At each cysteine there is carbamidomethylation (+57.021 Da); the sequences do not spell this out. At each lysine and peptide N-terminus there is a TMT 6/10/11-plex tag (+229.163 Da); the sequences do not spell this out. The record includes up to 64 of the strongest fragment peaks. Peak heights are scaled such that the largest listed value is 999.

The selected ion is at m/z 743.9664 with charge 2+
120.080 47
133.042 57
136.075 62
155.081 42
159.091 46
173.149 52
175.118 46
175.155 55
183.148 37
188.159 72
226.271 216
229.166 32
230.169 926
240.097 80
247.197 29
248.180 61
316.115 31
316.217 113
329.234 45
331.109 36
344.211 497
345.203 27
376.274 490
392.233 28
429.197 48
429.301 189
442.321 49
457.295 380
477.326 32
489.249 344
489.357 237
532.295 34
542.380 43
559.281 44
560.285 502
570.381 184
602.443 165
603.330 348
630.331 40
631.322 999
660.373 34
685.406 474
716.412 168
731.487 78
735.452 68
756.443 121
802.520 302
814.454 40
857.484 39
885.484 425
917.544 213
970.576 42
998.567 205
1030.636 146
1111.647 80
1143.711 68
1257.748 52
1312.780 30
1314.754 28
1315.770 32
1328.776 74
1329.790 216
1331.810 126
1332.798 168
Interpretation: NLIDAEIIK
Estimated confidence: 0.99
Runners-up: none
PTMs: only the fixed ones; Molecular formula: C62[13C]8H121N13[15N]2O19; Monoisotopic mass: 1485.9172 Da; Precursor error: +0.7 ppm; Protein match: Kinetochore-associated protein 1 (KNTC1, P50748); Position in protein: 246-254; Species: Homo sapiens; Measured neutral mass: 1485.918 Da; Order not fixed by the main ion series: none
Identified fragments: 230.169 is tag ion, 316.115 is int DAE, 316.217 is a1, 344.211 is b1, 376.274 is y1, 429.197 is int IDAE, 429.301 is a2, 457.295 is b2, 489.357 is y2, 542.380 is a3, 570.381 is b3, 602.443 is y3, 685.406 is b4, 731.487 is y4, 735.452 is precursor-NH3 2+, 756.443 is b5, 802.520 is y5, 857.484 is a6, 885.484 is b6, 917.544 is y6, 970.576 is a7, 998.567 is b7, 1030.636 is y7, 1111.647 is b8, 1143.711 is y8

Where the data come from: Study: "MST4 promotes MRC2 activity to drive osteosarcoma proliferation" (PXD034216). Source organism: Homo sapiens. Recorded for this sample: strain: SaOS-2; material: osteosarcoma cells; tmt mix: MST4 overexpression and empty vector control, three replicates each. The protein sample was treated with trypsin for digestion. The peptide ions were fragmented by HCD; the mass spectrometer was Orbitrap Fusion.